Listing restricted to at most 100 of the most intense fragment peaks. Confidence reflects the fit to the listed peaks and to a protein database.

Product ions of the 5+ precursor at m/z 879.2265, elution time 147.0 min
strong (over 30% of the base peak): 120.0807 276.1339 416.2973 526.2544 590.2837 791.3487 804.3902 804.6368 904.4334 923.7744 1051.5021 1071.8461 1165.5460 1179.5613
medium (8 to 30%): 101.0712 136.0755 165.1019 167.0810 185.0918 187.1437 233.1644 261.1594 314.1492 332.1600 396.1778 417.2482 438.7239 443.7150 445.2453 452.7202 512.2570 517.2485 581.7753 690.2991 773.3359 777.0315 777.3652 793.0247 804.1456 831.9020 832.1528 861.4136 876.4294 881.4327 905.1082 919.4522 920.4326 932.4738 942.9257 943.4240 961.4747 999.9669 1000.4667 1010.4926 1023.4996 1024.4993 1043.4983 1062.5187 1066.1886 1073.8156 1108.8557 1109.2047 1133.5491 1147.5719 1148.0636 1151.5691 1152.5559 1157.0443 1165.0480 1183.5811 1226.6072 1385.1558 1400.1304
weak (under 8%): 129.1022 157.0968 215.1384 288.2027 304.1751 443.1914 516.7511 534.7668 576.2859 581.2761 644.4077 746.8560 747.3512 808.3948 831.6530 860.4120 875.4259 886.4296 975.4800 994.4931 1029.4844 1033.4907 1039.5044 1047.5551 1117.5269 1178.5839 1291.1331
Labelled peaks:
* 101.07 = immonium Q
* 120.08 = immonium F
* 129.10 = y1-H2O
* 136.08 = immonium Y
* 157.10 = internal PS-CO
* 167.08 = internal PS-H2O
* 185.09 = internal PS
* 187.14 = internal TL-CO
* 215.14 = internal TL
* 233.16 = internal LF-CO
* 261.16 = internal LF
* 276.13 = internal FQ
* 304.18 = b2
* 314.15 = internal PSF-H2O
* 332.16 = internal PSF
* 396.18 = b6 2+
* 416.30 = y3
* 443.72 = b7-H2O 2+
* 445.25 = internal PSFI
* 452.72 = b7 2+
* 517.25 = b8-H2O 2+
* 526.25 = b8 2+
* 581.28 = b9-H2O 2+
* 581.78 = b9-NH3 2+
* 590.28 = b9 2+
* 644.41 = y5
* 690.30 = b5
* 746.86 = b12-H2O 2+
* 747.35 = b12-NH3 2+
* 773.34 = b6-H2O
* 791.35 = b6
* 831.90 = b14-H2O 2+
* 886.43 = b7-H2O
* 904.43 = b7
* 919.45 = y7
* 923.77 = y24 3+
* 961.47 = y25 3+
* 1010.49 = y26 3+
* 1033.49 = b8-H2O
* 1039.50 = y27 3+
* 1047.56 = y8
* 1051.50 = b8
* 1062.52 = y17 2+
* 1071.85 = y28 3+
* 1147.57 = y19 2+
* 1148.06 = y19 2+ isotope
* 1151.57 = a9
* 1178.58 = y9
* 1179.56 = b9
* 1226.61 = y21 2+
* 1291.13 = y22 2+
* 1385.16 = y24 2+
Suggested sequence: FRC[Carbamidomethyl]PETLFQPSFIGMESAGIHETTYNSIMKC[Carbamidomethyl]DIDIRK [firm, 99%]
Mods: carbamidomethylation on C3 and carbamidomethylation on C31 | Molecular formula: C192H299N51O59S4 | Monoisotopic mass: 4391.0847 Da | Precursor mass error: +2.6 ppm | Explained intensity: 65% | Bonds covered: 19 of 36 | Order not shown by the fragments: F1-R2, C3-E5, G14-M15, S17-A18, G19-I20, H21-I28, C31-D32, I33-D34, I35-K37

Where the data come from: Species of origin: Homo sapiens. Recorded for this sample: material: prostate tissue, FFPE radical prostatectomy; extract: whole cell protein extract, FASP digest; method: super-SILAC spike-in, SAX fractionation, Q Exactive. The digestion used trypsin. Tandem mass spectra were obtained by HCD.